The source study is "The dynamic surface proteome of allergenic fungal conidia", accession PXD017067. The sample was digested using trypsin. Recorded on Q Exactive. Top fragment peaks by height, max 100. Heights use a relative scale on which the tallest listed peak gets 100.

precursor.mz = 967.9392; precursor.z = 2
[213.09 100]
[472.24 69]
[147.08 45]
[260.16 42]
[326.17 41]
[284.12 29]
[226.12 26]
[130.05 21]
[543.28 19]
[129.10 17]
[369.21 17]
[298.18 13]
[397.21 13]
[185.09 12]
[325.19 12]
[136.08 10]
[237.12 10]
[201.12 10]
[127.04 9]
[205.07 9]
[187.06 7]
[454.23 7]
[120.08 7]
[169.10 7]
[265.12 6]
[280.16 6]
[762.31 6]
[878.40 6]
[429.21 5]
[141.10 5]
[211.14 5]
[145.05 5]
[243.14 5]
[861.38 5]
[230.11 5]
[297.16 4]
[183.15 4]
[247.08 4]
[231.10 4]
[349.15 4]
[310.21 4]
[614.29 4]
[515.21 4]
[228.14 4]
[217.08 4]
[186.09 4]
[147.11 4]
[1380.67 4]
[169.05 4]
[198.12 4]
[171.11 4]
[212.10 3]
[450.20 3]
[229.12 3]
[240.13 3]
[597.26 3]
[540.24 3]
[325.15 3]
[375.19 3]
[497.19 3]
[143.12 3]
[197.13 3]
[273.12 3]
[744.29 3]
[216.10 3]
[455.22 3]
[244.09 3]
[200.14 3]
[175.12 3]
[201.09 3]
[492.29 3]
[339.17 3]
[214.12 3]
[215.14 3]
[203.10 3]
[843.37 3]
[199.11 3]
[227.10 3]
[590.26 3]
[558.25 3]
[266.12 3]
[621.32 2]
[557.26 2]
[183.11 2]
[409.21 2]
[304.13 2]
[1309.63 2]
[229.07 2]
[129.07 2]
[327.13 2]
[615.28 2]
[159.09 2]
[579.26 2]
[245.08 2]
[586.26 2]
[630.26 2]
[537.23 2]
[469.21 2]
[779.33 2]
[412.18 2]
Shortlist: {"TYGQSAGNVGDEGGVAPDIQ": "99%"}
Modified residues: none
Chemical formula: C80H123N23O33
Theoretical neutral mass: 1933.8654 Da
Intensity explained: 48%
Bonds covered: 10 of 19
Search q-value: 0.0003
Neutral mass: 1933.864 Da
Cleavage: one end was not made by the enzyme
Residues the ladder does not order: T1-Y2, G3-Q4, A6-N8, G10-V15
Marked peaks: y4 at 472.24; y1 at 147.08; y2 at 260.16; internal PDI at 326.17; internal APD at 284.12; y1-NH3 at 130.05; y5 at 543.28; internal APDI at 397.21; internal GVAP at 325.19; imm Y at 136.08; a2 at 237.12; y4-H2O at 454.23; b2 at 265.12; b8-NH3 at 762.31; b9 at 878.40; y2-NH3 at 243.14; b9-NH3 at 861.38; internal YGQ at 349.15; internal GVA at 228.14; b4 at 450.20; y3 at 375.19; internal GQS at 273.12; internal SAG at 216.10; y4-NH3 at 455.22; internal EGG at 244.09; internal GGV at 214.12; b6-H2O at 590.26; b3-H2O at 304.13; y1-H2O at 129.07; b5 at 537.23; b8 at 779.33